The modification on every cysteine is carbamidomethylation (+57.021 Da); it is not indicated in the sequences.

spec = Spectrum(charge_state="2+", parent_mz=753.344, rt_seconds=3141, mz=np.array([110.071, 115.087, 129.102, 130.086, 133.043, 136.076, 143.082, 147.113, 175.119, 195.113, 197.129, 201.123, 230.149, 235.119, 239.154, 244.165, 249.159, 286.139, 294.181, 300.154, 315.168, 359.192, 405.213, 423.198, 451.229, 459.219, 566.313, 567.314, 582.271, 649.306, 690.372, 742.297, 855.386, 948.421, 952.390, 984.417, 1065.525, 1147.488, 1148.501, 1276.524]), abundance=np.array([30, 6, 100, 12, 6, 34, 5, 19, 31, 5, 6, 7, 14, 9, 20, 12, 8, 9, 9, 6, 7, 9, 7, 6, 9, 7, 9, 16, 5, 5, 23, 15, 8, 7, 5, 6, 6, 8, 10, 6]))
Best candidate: TKQ[Deamidated]YEICCQFK
Confidence in the match: secure
Lower-ranked matches: none close
PTMs: deamidation on Q3 | Chemical formula: C65H100N16O21S2 | Monoisotopic mass: 1504.6690 Da | Share of listed intensity explained: 51% | Cleavages seen: 8 of 10 | Organism: Schistosoma mansoni
Fragment ions:
129.102: y1-H2O
130.086: y1-NH3
133.043: immonium C(cam)
136.076: immonium Y
147.113: y1
230.149: b2
294.181: y2
359.192: b3
405.213: y3-NH3
582.271: y4
742.297: y5
855.386: y6
984.417: y7
1147.488: y8
1148.501: y8 isotope
1276.524: y9

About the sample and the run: The origin of the sample is Schistosoma mansoni. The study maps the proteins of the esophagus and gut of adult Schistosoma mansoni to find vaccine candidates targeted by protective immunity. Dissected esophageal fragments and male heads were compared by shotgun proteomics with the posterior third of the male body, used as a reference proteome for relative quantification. Experimental condition: material: male posterior third (back end); time: adult, 45 days after mouse infection; sex: male. Cleaved with trypsin.